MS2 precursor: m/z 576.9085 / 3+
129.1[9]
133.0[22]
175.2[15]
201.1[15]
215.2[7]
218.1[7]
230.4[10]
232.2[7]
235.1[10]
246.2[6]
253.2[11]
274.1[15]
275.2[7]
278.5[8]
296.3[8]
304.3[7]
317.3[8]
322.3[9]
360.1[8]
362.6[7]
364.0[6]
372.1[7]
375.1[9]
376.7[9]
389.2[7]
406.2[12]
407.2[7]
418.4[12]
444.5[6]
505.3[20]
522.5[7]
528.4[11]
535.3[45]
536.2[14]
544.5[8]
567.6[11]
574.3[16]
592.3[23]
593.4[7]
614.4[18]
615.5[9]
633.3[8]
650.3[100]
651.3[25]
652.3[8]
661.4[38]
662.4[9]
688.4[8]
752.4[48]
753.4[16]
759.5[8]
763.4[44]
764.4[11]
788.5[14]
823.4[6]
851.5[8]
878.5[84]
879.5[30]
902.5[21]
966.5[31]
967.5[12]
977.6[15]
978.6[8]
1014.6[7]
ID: RM(+15.99)NSSC(+57.02)VDIDEC(+57.02)AR (0.99)
Modified residues: oxidation on M2, carbamidomethylation on C6 and carbamidomethylation on C12 | Molecular formula: C64H109N23O27S3 | Precursor error: +0.7 ppm | Bond coverage: 12 of 13 | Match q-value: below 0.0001 | Source protein: Microneme protein MIC7 (MIC7, A0A125YX17) | Protein's organism: Toxoplasma gondii
Matched peaks:
175.2  y(1) +R
246.2  y(2) +A
406.2  y(3) +C(+57.02)
535.3  y(4) +E
650.3  y(5) +D
763.4  y(6) +I
878.5  y(7) +D
977.6  y(8) +V
304.3  b(2) +RM(+15.99)
418.4  b(3) +N
505.3  b(4) +S
253.2  b(4)(2+)
592.3  b(5) +S
752.4  b(6) +C(+57.02)
376.7  b(6)(2+)
851.5  b(7) +V
966.5  b(8) +D
389.2  y(3)-NH3
633.3  y(5)-NH3
574.3  b(5)-H2O
536.2  y(4) M+1
593.4  b(5) M+1
651.3  y(5) M+1
753.4  b(6) M+1
764.4  y(6) M+1
879.5  y(7) M+1
967.5  b(8) M+1
978.6  y(8) M+1

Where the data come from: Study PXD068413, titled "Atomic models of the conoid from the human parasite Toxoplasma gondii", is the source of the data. The analysed material came from Toxoplasma gondii. The digesting enzyme was trypsin. The mass spectrometer used for acquisition was Orbitrap Eclipse. The fragment scans are low resolution (about ±0.5 m/z).